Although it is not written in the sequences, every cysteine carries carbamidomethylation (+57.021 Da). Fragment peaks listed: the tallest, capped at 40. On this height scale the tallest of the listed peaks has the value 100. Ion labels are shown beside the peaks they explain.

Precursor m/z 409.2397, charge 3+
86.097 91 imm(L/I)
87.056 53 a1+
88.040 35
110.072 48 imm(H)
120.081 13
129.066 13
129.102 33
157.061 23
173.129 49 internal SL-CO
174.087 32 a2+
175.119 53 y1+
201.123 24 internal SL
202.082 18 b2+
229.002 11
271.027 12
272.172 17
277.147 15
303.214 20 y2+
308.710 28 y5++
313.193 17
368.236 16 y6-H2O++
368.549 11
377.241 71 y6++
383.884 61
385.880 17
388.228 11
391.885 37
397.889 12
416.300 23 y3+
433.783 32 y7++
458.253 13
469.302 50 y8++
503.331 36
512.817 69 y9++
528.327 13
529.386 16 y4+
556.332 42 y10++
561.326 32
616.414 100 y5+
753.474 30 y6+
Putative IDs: {"NSSALHSLLKR": "high"}
PTMs: none
Formula: C52H92N18O16
Monoisotopic mass: 1224.6939 Da
Mass error: +2.8 ppm
Explained intensity: 67%
Taxon: Homo sapiens
Order taken from the database: none

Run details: The sample was sourced from Homo sapiens. Experimental condition: strain: HEK293T; material: cells. Enzymatic digestion was performed using trypsin. The technique used to fragment the peptides was HCD.